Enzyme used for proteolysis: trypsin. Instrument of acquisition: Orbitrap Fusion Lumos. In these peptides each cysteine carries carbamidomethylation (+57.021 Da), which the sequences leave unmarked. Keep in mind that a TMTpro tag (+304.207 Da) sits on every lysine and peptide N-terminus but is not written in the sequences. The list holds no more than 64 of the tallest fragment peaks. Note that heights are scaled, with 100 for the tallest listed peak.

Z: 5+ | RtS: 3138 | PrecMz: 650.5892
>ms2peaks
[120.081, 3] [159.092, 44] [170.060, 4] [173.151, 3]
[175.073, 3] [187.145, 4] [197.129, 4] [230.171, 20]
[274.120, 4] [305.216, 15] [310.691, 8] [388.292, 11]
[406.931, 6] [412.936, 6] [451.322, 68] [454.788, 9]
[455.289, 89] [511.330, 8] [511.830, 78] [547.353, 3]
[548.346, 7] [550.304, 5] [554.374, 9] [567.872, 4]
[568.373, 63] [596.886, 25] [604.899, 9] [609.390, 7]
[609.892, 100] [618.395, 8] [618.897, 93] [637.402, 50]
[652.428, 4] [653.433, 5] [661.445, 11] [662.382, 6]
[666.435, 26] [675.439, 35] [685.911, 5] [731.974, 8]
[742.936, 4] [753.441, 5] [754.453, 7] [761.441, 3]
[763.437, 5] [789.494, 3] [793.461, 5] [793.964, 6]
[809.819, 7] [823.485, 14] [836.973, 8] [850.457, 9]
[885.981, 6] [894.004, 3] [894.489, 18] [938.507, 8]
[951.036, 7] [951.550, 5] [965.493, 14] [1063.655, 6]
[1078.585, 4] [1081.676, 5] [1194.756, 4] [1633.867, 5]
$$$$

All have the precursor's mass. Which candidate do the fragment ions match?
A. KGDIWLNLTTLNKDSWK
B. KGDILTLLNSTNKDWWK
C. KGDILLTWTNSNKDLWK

Candidate B. Tally of matched b and y ions: 4 for A, 13 for B and 6 for C.

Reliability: confident
Peaks accounted for: 159.092 is immonium W; 305.216 is cleaved tag; 310.691 is y2-NH3++; 451.322 is y1; 455.289 is b3++; 511.830 is b4++; 547.353 is internal NK; 568.373 is b5++; 609.892 is b6-H2O++; 618.897 is b6++; 637.402 is y2; 662.382 is internal NKD; 666.435 is b7-H2O++; 675.439 is b7++; 685.911 is y5++; 742.936 is y6++; 793.461 is y7++; 793.964 is y7++ iso1; 823.485 is y3; 836.973 is y8++; 938.507 is y4